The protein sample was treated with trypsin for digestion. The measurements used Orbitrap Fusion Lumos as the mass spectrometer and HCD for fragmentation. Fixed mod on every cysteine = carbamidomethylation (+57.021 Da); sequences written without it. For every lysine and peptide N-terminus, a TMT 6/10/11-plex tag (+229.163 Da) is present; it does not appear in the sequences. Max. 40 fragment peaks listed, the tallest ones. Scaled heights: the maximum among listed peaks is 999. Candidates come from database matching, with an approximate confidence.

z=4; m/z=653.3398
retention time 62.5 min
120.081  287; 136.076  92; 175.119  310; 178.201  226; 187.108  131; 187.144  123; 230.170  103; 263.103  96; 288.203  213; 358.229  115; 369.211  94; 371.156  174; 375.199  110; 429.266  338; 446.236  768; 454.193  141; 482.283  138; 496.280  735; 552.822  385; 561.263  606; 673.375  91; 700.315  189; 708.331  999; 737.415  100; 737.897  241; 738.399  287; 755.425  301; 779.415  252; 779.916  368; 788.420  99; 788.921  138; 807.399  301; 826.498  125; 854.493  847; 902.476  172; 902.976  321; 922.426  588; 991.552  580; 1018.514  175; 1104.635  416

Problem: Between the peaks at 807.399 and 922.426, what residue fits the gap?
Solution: With a residue mass of 115.027, aspartate (D) matches the gap of 115.027.

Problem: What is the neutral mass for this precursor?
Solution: 2609.330 Da, obtained as 4 × (m/z − 1.00728).

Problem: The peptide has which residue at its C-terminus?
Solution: That is arginine (R).

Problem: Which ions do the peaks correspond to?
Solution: y1+ +R = 175.119; y3+ +AE = 375.199; y4+ +A = 446.236; y5+ +D = 561.263; y6+ +F = 708.331; y7+ +V = 807.399; y8+ +D = 922.426; b1+ +Q = 358.229; b2+ +A = 429.266; b5+ +PQT = 755.425; b6+ +V = 854.493; b7+ +H = 991.552; b7++ = 496.280; b8+ +L = 1104.635; b8++ = 552.822; b11++ +PSG = 673.375; b12++ +E = 737.897; b13++ +T = 788.420; b15++ +LD = 902.476; b5-H2O+ = 737.415; b5-NH3+ = 738.399; b13-H2O++ = 779.415; a6+ = 826.498; int(FD) = 263.103; int(PSGE) = 371.156; immonium F = 120.081; whole tag = 230.170; b13-H2O++ isotope = 779.916; b13++ isotope = 788.921; b15++ isotope = 902.976

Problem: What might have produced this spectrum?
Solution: QAPQTVHLPSGETLDVFDAAER (near certain, 99%)

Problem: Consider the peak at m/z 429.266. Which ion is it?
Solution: mz=429.266; ion=b2+; description=the first 2 residues (QA), charge 1+

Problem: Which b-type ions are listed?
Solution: b1, b2, b5, b6, b7, b8, b11, b12, b13 and b15.

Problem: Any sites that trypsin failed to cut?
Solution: Missed cleavages: none.